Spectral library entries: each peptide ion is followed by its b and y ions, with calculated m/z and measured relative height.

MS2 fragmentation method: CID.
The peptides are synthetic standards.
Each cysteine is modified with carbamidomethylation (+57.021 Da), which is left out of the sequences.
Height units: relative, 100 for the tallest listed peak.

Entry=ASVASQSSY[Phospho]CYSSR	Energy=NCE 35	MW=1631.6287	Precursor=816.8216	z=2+
m/e|Intensity|ion
258.145|7.0|b3
262.151|6.0|y2
329.182|9.0|b4
349.183|14.0|y3
416.214|6.0|b5
501.673|4.0|y7(2+)
512.246|13.0|y4
544.273|11.0|b6
545.189|3.0|y8(2+)
609.218|3.0|y9(2+)
631.305|14.0|b7
652.734|17.0|y10(2+)
672.277|38.0|y5
688.253|42.0|y11(2+)
718.337|14.0|b8
737.787|25.0|y12(2+)
781.303|26.0|y13(2+)
915.307|29.0|y6
961.366|9.0|b9
1002.339|44.0|y7
1089.371|100.0|y8
1121.397|8.0|b10
1217.429|4.0|y9
1284.460|11.0|b11
1304.461|49.0|y10
1371.492|6.0|b12
1375.498|11.0|y11
1458.524|3.0|b13

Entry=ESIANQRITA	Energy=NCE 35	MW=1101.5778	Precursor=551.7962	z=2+
m/e|Intensity|ion
191.103|46.3|y2
217.082|4.9|b2
304.187|9.8|y3
330.166|7.3|b3
387.217|9.8|y7(2+)
400.206|4.9|b7(2+)
401.203|14.6|b4
443.759|36.6|y8(2+)
456.749|17.1|b8(2+)
460.288|36.6|y4
487.275|4.9|y9(2+)
507.272|100.0|b9(2+)
515.246|9.8|b5
588.346|36.6|y5
643.305|4.9|b6
702.389|73.2|y6
773.426|51.2|y7
799.406|9.8|b7
886.510|7.3|y8
912.490|46.3|b8

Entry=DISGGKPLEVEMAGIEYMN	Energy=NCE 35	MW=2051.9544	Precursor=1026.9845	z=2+
m/e|Intensity|ion
427.165|9.1|y3
430.193|3.4|b5
449.237|3.4|b9(2+)
498.772|2.3|b10(2+)
556.207|10.2|y4
558.288|10.2|b6
563.293|2.3|b11(2+)
628.813|2.3|b12(2+)
655.341|4.5|b7
664.332|6.8|b13(2+)
669.291|11.4|y5
692.842|13.6|b14(2+)
726.313|13.6|y6
749.385|12.5|b15(2+)
768.425|18.2|b8
797.350|28.4|y7
812.391|8.0|y14(2+)
813.906|39.8|b16(2+)
840.902|4.5|y15(2+)
869.413|18.2|y16(2+)
895.438|63.6|b17(2+)
897.468|34.1|b9
912.929|100.0|y17(2+)
928.390|19.3|y8
960.958|47.7|b18(2+)
969.471|28.4|y18(2+)
996.536|43.2|b10
1057.433|13.6|y9
1125.579|25.0|b11
1156.501|15.9|y10
1256.619|33.0|b12
1285.544|4.5|y11
1327.656|53.4|b13
1384.678|11.4|b14
1398.628|2.3|y12
1495.681|12.5|y13
1497.762|61.4|b15
1623.776|3.4|y14
1626.804|20.5|b16
1680.797|1.1|y15
1789.868|5.7|b17

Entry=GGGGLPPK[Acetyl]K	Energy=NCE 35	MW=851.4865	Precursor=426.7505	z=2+
m/e|Intensity|ion
147.113|1.0|y1
229.093|2.0|b4
342.177|69.0|b5
369.729|2.0|y7(2+)
414.271|2.0|y3
511.324|100.0|y4
624.408|2.0|y5
706.388|5.0|b8

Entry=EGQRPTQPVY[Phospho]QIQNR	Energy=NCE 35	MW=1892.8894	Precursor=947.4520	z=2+
m/e|Intensity|ion
289.162|4.0|y2
399.199|2.0|b7(2+)
417.220|5.0|y3
447.725|1.0|b8(2+)
471.231|13.0|b4
500.734|4.0|y7(2+)
530.305|12.0|y4
568.284|5.0|b5
618.774|1.0|b10(2+)
658.363|11.0|y5
669.331|6.0|b6
682.803|1.0|b11(2+)
790.391|28.0|y12(2+)
797.390|43.0|b7
803.375|2.0|b13(2+)
854.420|11.0|y13(2+)
860.396|2.0|b14(2+)
882.931|83.0|y14(2+)
894.443|6.0|b8
901.393|23.0|y6
993.511|8.0|b9
1000.461|2.0|y7
1097.514|100.0|y8
1225.573|4.0|y9
1236.541|2.0|b10
1326.620|5.0|y10
1364.599|3.0|b11
1423.673|59.0|y11
1477.683|3.0|b12
1605.742|2.0|b13
1719.785|4.0|b14

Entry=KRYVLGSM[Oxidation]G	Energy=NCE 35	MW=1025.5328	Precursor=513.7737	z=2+
m/e|Intensity|ion
223.075|19.5|y2
274.171|3.4|b4(2+)
285.203|9.2|b2
310.107|6.9|y3
330.713|2.3|b5(2+)
359.224|6.9|b6(2+)
367.128|25.3|y4
402.740|9.2|b7(2+)
448.267|28.7|b3
449.726|97.7|y8(2+)
476.258|100.0|b8(2+)
480.212|32.2|y5
547.335|50.6|b4
579.281|3.4|y6
660.419|90.8|b5
717.441|29.9|b6
742.344|8.0|y7
804.473|25.3|b7
898.445|9.2|y8

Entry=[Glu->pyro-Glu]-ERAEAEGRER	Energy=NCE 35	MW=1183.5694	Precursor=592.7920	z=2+
m/e|Intensity|ion
175.119|21.0|y1
268.140|8.0|b2
304.162|3.0|y2
323.667|1.0|y5(2+)
334.654|3.0|b6(2+)
339.178|2.0|b3
359.186|2.0|y6(2+)
363.164|2.0|b7(2+)
423.707|4.0|y7(2+)
441.215|3.0|b8(2+)
459.225|14.0|y8(2+)
460.263|2.0|y3
468.220|32.0|b4
505.736|25.0|b9(2+)
517.284|47.0|y4
537.276|3.0|y9(2+)
539.257|11.0|b5
646.327|3.0|y5
668.300|40.0|b6
717.364|16.0|y6
725.321|3.0|b7
881.422|100.0|b8
917.444|10.0|y8
1010.465|66.0|b9

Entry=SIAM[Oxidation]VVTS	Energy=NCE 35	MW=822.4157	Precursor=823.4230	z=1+
m/e|Intensity|ion
405.234|1.0|y4
419.196|8.0|b4
518.264|44.0|b5
552.270|5.0|y5
617.333|100.0|b6
623.307|11.0|y6
718.380|69.0|b7

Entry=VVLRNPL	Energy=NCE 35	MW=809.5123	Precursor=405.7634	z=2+
m/e|Intensity|ion
199.144|32.0|b2
229.155|7.0|y2
291.690|1.0|b5(2+)
306.695|2.0|y5(2+)
312.228|3.0|b3
340.216|7.0|b6(2+)
343.198|2.0|y3
356.229|4.0|y6(2+)
468.329|3.0|b4
499.299|8.0|y4
582.372|10.0|b5
612.383|100.0|y5
711.451|3.0|y6

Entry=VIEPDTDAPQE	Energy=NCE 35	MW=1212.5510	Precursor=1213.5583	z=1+
m/e|Intensity|ion
373.172|10.0|y3
444.209|6.0|y4
655.330|2.0|b6
660.284|3.0|y6
770.357|8.0|b7
841.394|100.0|b8
872.363|91.0|y8
938.447|2.0|b9
1001.406|28.0|y9
1066.505|21.0|b10

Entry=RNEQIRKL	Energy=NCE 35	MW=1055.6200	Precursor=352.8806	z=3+
m/e|Intensity|ion
132.102|5.9|y1
260.197|2.4|y2
264.630|2.4|b4(2+)
265.195|2.4|y4(2+)
271.151|14.1|b2
321.172|5.9|b5(2+)
329.224|21.2|y5(2+)
393.745|1.2|y6(2+)
399.222|16.5|b6(2+)
400.194|31.8|b3
416.298|17.7|y3
450.767|1.2|y7(2+)
463.270|100.0|b7(2+)
528.253|12.9|b4
529.382|18.8|y4
641.337|1.2|b5
657.441|1.2|y5

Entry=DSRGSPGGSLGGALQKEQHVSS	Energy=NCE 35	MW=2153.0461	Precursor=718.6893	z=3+
m/e|Intensity|ion
401.178|4.4|b9(2+)
429.209|8.9|y4
457.720|8.9|b10(2+)
486.231|11.1|b11(2+)
503.221|8.9|b5
514.741|17.8|b12(2+)
528.278|4.4|y9(2+)
550.260|26.7|b13(2+)
557.268|4.4|y5
563.796|2.2|y10(2+)
592.307|4.4|y11(2+)
600.274|4.4|b6
606.802|33.3|b14(2+)
620.818|8.9|y12(2+)
657.295|8.9|b7
670.831|13.3|b15(2+)
686.310|13.3|y6
734.879|4.4|b16(2+)
799.400|40.0|b17(2+)
801.349|20.0|b9
814.405|13.3|y7
826.424|8.9|y17(2+)
863.429|100.0|b18(2+)
898.450|6.7|y19(2+)
914.433|17.8|b10
931.959|57.8|b19(2+)
942.464|13.3|y8
971.454|8.9|b11
981.493|4.4|b20(2+)
1028.476|6.7|b12
1055.548|6.7|y9
1099.513|20.0|b13
1183.607|2.2|y11
1212.597|6.7|b14
1240.628|4.4|y12
1340.655|4.4|b15